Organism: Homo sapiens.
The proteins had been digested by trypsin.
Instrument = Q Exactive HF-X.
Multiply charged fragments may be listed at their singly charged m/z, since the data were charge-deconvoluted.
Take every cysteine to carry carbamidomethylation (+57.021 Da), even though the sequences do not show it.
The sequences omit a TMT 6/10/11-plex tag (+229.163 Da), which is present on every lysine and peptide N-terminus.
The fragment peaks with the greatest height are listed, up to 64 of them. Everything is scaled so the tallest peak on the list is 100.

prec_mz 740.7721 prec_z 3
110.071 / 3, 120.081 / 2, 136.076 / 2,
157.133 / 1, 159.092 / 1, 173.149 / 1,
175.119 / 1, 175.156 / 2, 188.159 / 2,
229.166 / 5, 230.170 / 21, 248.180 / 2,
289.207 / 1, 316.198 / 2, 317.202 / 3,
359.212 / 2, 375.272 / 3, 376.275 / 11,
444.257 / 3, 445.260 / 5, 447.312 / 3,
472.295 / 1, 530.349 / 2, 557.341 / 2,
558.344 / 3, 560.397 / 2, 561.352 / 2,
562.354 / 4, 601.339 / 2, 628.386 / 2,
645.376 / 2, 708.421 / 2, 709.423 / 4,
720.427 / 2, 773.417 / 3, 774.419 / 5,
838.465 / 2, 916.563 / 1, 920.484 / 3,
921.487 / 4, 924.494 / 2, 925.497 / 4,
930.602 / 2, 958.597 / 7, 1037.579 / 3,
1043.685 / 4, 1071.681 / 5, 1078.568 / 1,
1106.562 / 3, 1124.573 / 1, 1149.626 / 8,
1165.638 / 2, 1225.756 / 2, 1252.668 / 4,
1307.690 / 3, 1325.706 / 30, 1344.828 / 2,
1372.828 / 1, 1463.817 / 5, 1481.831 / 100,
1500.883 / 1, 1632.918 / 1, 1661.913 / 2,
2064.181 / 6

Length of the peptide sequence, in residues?
The peptide has 13 residues.

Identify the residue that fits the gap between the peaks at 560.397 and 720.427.
Taking the difference yields 160.030, in agreement with cysteine (C) with carbamidomethylation, residue mass 160.031.

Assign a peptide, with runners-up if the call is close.
ELEKIPGFQCLAK (high, 99%)

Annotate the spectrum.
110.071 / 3 unassigned, 120.081 / 2 imm. F, 136.076 / 2 unassigned,
157.133 / 1 unassigned, 159.092 / 1 unassigned, 173.149 / 1 unassigned,
175.119 / 1 unassigned, 175.156 / 2 unassigned, 188.159 / 2 unassigned,
229.166 / 5 unassigned, 230.170 / 21 intact tag, 248.180 / 2 unassigned,
289.207 / 1 unassigned, 316.198 / 2 unassigned, 317.202 / 3 unassigned,
359.212 / 2 b1, 375.272 / 3 unassigned, 376.275 / 11 y1,
444.257 / 3 unassigned, 445.260 / 5 unassigned, 447.312 / 3 y2,
472.295 / 1 b2, 530.349 / 2 unassigned, 557.341 / 2 unassigned,
558.344 / 3 unassigned, 560.397 / 2 y3, 561.352 / 2 unassigned,
562.354 / 4 unassigned, 601.339 / 2 b3, 628.386 / 2 unassigned,
645.376 / 2 unassigned, 708.421 / 2 unassigned, 709.423 / 4 unassigned,
720.427 / 2 y4, 773.417 / 3 unassigned, 774.419 / 5 unassigned,
838.465 / 2 unassigned, 916.563 / 1 unassigned, 920.484 / 3 unassigned,
921.487 / 4 unassigned, 924.494 / 2 unassigned, 925.497 / 4 unassigned,
930.602 / 2 a4, 958.597 / 7 b4, 1037.579 / 3 unassigned,
1043.685 / 4 a5, 1071.681 / 5 b5, 1078.568 / 1 unassigned,
1106.562 / 3 unassigned, 1124.573 / 1 unassigned, 1149.626 / 8 y8,
1165.638 / 2 unassigned, 1225.756 / 2 b7, 1252.668 / 4 unassigned,
1307.690 / 3 unassigned, 1325.706 / 30 unassigned, 1344.828 / 2 a8,
1372.828 / 1 b8, 1463.817 / 5 unassigned, 1481.831 / 100 unassigned,
1500.883 / 1 b9, 1632.918 / 1 unassigned, 1661.913 / 2 unassigned,
2064.181 / 6 unassigned